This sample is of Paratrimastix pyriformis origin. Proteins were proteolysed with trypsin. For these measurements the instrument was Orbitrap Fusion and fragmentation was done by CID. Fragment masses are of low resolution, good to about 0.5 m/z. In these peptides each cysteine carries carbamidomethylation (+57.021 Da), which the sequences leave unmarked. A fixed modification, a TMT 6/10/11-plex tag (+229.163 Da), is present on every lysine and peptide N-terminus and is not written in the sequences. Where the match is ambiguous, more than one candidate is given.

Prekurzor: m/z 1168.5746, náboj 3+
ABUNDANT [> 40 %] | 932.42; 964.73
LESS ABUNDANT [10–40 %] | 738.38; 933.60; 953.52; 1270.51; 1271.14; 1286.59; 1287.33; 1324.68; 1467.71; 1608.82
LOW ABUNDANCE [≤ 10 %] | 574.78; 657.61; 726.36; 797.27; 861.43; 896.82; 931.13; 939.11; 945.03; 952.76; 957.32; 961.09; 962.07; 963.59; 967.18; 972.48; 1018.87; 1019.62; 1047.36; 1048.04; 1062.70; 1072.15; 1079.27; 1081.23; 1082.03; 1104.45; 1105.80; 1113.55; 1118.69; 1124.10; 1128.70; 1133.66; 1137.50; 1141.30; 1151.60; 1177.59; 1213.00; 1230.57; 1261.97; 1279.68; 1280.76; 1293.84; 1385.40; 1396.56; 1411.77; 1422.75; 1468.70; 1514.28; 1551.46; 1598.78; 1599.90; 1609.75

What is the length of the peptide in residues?
28 residues long.

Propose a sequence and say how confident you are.
SEEELDPVTLHNQALMGMEADPEGGFTK
Conf.: 0.99

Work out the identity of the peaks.
738.38 is y5; 797.27 is b12++; 861.43 is b13++; 932.42 is b6; 933.60 is b6 isotope; 953.52 is b15++; 964.73 is y7; 1047.36 is b17++; 1128.70 is b8; 1177.59 is b19++; 1213.00 is b20++; 1261.97 is b21-H2O++ or b21-NH3++; 1270.51 is b21++; 1279.68 is y10; 1280.76 is y10 isotope; 1286.59 is y22++; 1324.68 is b10-H2O; 1467.71 is y12; 1468.70 is y12 isotope; 1514.28 is b26++; 1598.78 is y13; 1599.90 is y13 isotope

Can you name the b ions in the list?
b6, b8, b12, b13, b15, b17, b19, b20, b21 and b26.

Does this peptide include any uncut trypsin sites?
The peptide contains none.

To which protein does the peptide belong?
Tetratricopeptide repeat protein 30A (PAPYR_3012, A0ABQ8UNL4), residues 226 to 253.

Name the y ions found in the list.
y5, y7, y10, y12, y13 and y22.